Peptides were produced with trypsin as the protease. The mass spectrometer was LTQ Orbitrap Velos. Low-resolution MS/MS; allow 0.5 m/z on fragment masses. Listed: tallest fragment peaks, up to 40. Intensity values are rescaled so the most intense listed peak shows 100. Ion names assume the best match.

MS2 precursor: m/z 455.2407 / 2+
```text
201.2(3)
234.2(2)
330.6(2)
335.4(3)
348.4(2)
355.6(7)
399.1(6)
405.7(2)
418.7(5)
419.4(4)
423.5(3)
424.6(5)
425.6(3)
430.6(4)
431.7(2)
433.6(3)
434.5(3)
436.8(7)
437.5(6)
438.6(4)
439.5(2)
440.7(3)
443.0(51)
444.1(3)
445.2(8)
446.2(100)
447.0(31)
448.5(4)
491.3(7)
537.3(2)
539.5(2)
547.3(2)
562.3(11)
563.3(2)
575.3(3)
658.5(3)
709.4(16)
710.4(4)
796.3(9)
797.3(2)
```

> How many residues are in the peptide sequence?
Length: 9 residues.

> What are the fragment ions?
234.2	y2
491.3	y5
562.3	y6
709.4	y7
796.3	y8
201.2	b2
575.3	b6
658.5	b7-H2O
446.2	p-H2O++
563.3	y6 isotope
710.4	y7 isotope
797.3	y8 isotope

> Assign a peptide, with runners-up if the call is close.
ISM(ox)AGVTSK, probability 99%

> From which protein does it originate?
Aspartate aminotransferase (BEMITA_LOCUS7115, A0A7S5HFZ1), residues 407 to 415.